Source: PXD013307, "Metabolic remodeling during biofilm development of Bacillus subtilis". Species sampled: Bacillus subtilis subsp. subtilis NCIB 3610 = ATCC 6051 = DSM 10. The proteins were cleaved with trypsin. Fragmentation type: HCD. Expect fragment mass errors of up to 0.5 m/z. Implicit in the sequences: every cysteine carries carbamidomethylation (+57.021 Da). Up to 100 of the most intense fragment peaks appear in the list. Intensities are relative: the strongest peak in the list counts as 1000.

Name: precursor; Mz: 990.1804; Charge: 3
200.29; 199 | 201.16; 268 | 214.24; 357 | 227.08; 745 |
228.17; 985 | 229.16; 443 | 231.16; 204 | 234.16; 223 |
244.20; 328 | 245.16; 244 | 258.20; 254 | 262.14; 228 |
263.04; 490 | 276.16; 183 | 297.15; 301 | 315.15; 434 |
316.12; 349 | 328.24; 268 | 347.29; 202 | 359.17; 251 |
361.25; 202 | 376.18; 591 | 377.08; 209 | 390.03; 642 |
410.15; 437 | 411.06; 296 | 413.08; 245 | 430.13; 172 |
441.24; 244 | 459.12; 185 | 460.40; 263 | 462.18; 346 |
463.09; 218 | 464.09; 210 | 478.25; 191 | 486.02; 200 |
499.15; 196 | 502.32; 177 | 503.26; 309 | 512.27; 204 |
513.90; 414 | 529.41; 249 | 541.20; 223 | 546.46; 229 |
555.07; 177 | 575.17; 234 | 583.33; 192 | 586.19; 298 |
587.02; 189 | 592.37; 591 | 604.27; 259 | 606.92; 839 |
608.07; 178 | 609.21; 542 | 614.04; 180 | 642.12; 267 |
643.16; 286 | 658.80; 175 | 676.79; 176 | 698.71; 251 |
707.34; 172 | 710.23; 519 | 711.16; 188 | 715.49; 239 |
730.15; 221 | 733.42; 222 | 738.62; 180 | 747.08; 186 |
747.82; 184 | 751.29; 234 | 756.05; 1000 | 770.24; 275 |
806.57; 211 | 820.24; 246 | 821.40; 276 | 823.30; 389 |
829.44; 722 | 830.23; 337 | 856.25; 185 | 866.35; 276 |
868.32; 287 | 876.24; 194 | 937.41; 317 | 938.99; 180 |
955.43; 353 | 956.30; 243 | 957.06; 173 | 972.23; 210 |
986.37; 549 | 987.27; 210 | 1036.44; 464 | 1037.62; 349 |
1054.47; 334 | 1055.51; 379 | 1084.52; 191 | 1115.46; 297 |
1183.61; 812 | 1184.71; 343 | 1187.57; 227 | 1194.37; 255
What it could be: no reliable match
Observed mass: 2967.519 Da